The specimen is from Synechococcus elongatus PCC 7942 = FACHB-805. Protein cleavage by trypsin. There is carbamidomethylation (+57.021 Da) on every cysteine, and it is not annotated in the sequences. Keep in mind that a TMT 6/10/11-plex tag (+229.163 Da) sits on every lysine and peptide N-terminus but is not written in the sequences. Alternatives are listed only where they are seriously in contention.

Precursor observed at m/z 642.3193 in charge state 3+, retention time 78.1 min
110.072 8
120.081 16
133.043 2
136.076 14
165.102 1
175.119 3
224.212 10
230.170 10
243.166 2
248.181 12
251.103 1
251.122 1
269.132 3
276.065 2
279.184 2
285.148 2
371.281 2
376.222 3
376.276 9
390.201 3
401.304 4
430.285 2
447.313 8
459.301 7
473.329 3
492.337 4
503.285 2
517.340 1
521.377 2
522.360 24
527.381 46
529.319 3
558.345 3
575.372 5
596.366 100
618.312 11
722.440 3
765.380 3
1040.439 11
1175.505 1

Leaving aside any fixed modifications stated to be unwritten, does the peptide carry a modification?
Modifications to report: none.

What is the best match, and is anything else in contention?
- CIDFCDYFQAK, probability 99%

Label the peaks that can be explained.
120.081: F immonium
136.076: Y immonium
1040.439: b6
618.312: b3
230.170: cleaved tag
376.276: y1
447.313: y2
575.372: y3
765.380: b4
390.201: b1
558.345: y3-NH3
722.440: y4
503.285: b2
133.043: C(cam) immonium
430.285: y2-NH3

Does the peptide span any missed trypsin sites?
No, none.